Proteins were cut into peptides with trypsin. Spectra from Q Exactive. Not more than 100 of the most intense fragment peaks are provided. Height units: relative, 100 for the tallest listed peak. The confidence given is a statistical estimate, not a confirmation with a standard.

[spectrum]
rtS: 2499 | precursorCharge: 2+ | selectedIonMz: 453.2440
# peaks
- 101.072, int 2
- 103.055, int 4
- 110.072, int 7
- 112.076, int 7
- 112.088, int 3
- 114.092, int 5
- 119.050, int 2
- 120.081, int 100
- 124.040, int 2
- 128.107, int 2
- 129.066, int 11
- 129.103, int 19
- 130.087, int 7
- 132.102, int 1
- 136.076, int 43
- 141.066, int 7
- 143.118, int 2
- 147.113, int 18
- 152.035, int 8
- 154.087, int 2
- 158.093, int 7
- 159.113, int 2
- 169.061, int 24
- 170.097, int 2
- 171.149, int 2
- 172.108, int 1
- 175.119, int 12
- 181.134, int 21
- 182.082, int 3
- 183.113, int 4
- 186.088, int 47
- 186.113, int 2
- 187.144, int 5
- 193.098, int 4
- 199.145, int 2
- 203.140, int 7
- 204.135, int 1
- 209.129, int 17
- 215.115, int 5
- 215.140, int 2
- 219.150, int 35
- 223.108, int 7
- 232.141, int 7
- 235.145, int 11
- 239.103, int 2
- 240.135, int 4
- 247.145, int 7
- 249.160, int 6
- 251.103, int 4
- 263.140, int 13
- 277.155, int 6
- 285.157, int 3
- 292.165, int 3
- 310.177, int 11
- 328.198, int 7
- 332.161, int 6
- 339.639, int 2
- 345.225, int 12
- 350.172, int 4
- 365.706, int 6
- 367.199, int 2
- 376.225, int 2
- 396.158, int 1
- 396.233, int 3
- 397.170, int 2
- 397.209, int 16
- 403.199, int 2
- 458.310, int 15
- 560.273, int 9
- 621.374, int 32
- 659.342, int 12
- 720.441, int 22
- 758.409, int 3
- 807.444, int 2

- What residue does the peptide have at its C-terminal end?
  K (lysine).

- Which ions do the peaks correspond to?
  147.113 is y1; 310.177 is y2; 397.209 is y3; 560.273 is y4; 659.342 is y5; 758.409 is y6; 247.145 is b2; 129.103 is y1-H2O; 130.087 is y1-NH3; 292.165 is y2-H2O; 219.150 is a2; 332.161 is internal VYS-H2O; 350.172 is internal VYS; 120.081 is immonium F; 136.076 is immonium Y

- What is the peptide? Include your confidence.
  FVVYSYK
Match probability: 99%
Probably co-isolated: GQVYILGR/2 at m/z 453.27, with 175.119 is y1; 186.088 is b2; 232.141 is y2; 285.157 is b3; 345.225 is y3; 458.310 is y4; 621.374 is y5; 720.441 is y6